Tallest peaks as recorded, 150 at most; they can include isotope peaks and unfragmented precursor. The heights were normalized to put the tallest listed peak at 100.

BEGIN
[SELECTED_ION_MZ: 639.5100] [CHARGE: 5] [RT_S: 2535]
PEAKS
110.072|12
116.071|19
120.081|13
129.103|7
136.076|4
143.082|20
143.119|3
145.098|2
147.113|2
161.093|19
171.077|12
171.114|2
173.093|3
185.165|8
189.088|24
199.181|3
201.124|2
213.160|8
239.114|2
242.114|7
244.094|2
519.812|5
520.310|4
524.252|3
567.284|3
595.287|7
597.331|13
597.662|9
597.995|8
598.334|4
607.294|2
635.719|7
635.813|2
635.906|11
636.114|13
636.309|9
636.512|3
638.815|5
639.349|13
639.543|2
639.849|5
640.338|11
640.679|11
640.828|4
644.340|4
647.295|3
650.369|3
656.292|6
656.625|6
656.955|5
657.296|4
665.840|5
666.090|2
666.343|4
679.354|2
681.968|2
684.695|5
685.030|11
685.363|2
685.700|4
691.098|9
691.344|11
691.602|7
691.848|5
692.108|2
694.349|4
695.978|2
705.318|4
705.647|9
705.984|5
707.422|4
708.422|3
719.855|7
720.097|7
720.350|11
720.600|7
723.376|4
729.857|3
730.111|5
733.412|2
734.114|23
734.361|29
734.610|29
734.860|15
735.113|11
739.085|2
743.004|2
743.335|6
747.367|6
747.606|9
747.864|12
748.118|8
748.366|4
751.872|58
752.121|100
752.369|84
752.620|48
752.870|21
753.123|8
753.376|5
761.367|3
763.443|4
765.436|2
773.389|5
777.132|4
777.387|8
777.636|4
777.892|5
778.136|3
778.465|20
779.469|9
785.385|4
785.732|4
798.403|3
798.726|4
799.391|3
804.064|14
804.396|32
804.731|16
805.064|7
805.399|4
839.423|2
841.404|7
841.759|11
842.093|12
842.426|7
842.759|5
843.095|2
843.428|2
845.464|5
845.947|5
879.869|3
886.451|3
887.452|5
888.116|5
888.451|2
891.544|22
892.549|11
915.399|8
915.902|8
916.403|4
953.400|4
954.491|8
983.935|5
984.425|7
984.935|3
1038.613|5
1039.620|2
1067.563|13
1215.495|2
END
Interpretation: STAGDTHLGGEDFDNRMVN[+0.9840]HFIAEFKRK
Est. probability: 0.45
Other possibilities: STAGDTHLGGEDFDN[+0.9840]RMVNHFIAEFKRK, 0.40; STAGDTHLGGEDFDNRMVNHFIAEFKRK selected as M+1, 0.05
Neutral mass: 3192.514 Da
Peak assignments, taking the likeliest candidate: H immonium (110.072) | F immonium (120.081) | y1-H2O (129.103) | y1 (147.113) | a2 (161.093) | b2-H2O (171.077) | b2 (189.088) | b3-H2O (242.114) | internal AGD (244.094) | y8 2+ (519.812) | y8 2+ 13C (520.310) | precursor-H2O 5+ (635.906) | precursor-NH3 5+ (636.114) | precursor-NH3 5+ 13C (636.309) | precursor-NH3 5+ 13C2 (636.512) | y16 3+ (685.030) | y16 3+ 13C (685.363) | y16 3+ 13C2 (685.700) | y5 (707.422) | y5 13C (708.422) | y17 3+ (723.376) | y6 (778.465) | y6 13C (779.469) | y19 3+ (785.385) | y20 3+ (804.396) | y20 3+ 13C (804.731) | y20 3+ 13C2 (805.064) | y20 3+ 13C3 (805.399) | y7 (891.544) | y7 13C (892.549) | y8 (1038.613) | y8 13C (1039.620)

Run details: Organism(s): Homo sapiens. Protease for the digest: trypsin. Fragmentation used: HCD.